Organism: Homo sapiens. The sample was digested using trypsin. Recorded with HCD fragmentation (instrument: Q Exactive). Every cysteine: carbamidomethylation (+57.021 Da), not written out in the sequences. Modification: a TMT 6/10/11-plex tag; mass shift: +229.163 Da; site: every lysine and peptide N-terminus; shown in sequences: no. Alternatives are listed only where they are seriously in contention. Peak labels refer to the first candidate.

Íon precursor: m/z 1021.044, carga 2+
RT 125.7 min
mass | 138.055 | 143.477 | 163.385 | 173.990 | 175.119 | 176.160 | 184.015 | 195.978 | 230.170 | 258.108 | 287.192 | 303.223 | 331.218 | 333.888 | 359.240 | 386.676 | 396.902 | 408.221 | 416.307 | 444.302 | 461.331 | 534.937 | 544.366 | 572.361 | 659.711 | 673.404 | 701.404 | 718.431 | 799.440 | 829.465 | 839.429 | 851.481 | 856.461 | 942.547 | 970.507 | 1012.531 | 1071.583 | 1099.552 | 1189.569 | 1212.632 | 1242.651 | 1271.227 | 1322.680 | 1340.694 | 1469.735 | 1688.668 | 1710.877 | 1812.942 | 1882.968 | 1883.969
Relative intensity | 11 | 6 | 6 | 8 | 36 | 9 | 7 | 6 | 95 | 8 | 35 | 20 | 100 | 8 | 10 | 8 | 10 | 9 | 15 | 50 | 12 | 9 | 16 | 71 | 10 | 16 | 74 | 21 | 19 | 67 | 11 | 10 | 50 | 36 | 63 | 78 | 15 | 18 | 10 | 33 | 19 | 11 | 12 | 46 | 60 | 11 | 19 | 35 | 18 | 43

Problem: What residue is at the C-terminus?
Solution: R (arginine).

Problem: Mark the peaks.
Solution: b1 (331.22), cleaved tag (230.17), precursor-NH3 2+ (1012.53), b4 (701.40), b3 (572.36), b5 (829.47), y9 (970.51), y13 (1469.74), b2 (444.30), y8 (856.46), y12 (1340.69), y1 (175.12), b6 (942.55), y11 (1212.63), a1 (303.22), y15 (1710.88), b9 (1242.65), y7 (799.44), y10 (1099.55), a3 (544.37), a4 (673.40), a2 (416.31), b7 (1071.58), b10-NH3 (1322.68), y3 (359.24), int QE (258.11)

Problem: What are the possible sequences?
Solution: TLQEQLENGPNTQLAR
ID confidence: 0.99

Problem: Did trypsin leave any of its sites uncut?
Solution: There are none.